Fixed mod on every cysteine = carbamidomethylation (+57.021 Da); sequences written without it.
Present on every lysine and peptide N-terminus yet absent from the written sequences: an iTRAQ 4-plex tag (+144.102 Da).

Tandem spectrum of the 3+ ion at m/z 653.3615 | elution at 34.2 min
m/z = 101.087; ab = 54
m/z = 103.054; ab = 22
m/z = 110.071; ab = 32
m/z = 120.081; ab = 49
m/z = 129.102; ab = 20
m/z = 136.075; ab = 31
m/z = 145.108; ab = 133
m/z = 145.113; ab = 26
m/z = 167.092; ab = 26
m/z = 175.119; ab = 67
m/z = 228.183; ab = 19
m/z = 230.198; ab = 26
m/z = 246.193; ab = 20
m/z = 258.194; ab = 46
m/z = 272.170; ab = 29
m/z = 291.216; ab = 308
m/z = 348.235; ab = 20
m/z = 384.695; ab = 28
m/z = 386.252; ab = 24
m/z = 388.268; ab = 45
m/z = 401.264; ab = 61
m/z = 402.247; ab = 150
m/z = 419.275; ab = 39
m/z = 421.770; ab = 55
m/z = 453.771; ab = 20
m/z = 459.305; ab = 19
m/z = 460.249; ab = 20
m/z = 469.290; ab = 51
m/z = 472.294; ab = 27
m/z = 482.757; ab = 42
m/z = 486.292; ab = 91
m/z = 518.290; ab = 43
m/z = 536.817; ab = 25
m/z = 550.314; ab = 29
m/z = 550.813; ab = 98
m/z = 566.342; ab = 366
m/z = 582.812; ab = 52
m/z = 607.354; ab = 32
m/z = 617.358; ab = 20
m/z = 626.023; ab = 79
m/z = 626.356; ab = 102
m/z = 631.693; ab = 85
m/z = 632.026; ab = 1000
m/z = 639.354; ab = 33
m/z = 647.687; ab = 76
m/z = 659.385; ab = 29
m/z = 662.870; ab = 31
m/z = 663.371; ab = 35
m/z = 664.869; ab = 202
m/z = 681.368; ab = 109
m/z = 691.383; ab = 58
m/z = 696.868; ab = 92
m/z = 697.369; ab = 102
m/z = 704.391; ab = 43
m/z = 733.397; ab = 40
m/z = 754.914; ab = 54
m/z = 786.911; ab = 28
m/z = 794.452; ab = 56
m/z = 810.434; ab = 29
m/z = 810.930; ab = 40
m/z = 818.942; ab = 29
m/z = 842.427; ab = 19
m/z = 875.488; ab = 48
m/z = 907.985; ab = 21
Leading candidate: LQTM[Oxidation]KEELDFQK
Estimated probability: 99%
Chemical formula: C78[13C]9H144N19[15N]3O26S
Protein's organism: Homo sapiens
Peak identities:
| m/z | ion |
|---|---|
| 291.216 | y1 |
| 419.275 | y2 |
| 566.342 | y3 |
| 681.368 | y4 |
| 794.452 | y5 |
| 662.870 | y8++ |
| 786.911 | y10++ |
| 258.194 | b1 |
| 386.252 | b2 |
| 453.771 | b5++ |
| 518.290 | b6++ |
| 582.812 | b7++ |
| 639.354 | b8++ |
| 696.868 | b9++ |
| 401.264 | y2-H2O |
| 402.247 | y2-NH3 |
| 754.914 | y10-CH4SO++ |
| 842.427 | y11-NH3++ |
| 469.290 | b3-H2O |
| 230.198 | a1 |
| 459.305 | a3 |
| 632.026 | precursor-CH4SO+++ |
| 647.687 | precursor-NH3+++ |
| 120.081 | Imm-F |
| 145.108 | intact tag |
| 663.371 | y8++ isotope |
| 697.369 | b9++ isotope |

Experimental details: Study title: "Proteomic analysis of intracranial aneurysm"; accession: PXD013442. This sample is of Homo sapiens origin. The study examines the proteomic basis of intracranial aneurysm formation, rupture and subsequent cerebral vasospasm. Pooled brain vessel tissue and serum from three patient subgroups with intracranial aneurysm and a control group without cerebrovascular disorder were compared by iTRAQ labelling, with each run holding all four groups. The sample: material: brain vessel tissue; groups in itraq mix: control and three intracranial aneurysm subgroups (pooled). Enzymatic digestion was performed using trypsin. The spectra come from LTQ Orbitrap, and fragmentation was by HCD.